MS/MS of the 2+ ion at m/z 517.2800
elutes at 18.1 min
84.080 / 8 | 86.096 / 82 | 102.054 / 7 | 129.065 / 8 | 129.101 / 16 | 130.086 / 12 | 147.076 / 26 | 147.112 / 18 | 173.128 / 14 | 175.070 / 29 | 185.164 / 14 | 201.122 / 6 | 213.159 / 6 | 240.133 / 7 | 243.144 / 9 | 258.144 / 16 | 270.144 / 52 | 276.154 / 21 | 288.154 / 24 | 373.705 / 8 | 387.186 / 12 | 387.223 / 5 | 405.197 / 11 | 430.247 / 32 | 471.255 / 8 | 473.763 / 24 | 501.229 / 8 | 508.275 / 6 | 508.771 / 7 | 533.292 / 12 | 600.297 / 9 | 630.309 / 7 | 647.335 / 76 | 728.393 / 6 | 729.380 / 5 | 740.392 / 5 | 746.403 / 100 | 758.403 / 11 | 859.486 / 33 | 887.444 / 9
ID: SSIVNKEEK
Chance of being right: 0.99
Mass error: +0.3 ppm
Termini: one end was not made by the enzyme
Order taken from the database: none
Peak labels: 147.11 y1; 276.15 y2; 405.20 y3; 533.29 y4; 647.34 y5; 746.40 y6; 373.71 y6^2; 859.49 y7; 430.25 y7^2; 473.76 y8^2; 175.07 b2; 288.15 b3; 387.22 b4; 758.40 b7; 887.44 b8; 129.10 y1-H2O; 130.09 y1-NH3; 258.14 y2-H2O; 387.19 y3-H2O; 630.31 y5-NH3; 728.39 y6-H2O; 729.38 y6-NH3; 270.14 b3-H2O; 740.39 b7-H2O; 147.08 a2; 508.28 prec-H2O^2; 173.13 int. SI-CO; 185.16 int. IV-CO; 201.12 int. SI; 213.16 int. IV; 243.14 int. NK; 471.26 int. VNKE; 501.23 int. NKEE; 84.08 imm. K-NH3; 86.10 imm. L/I; 102.05 imm. E

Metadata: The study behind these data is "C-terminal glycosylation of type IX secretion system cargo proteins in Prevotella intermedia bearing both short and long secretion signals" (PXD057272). organism=Prevotella intermedia ATCC 25611 = DSM 20706. Sample conditions: strain: ATCC 25611; medium: brain-heart infusion and tryptic soy broth with hemin, vitamin K and cysteine; time: 24 h growth. Proteins were proteolysed with trypsin. Spectra from Orbitrap Fusion Lumos.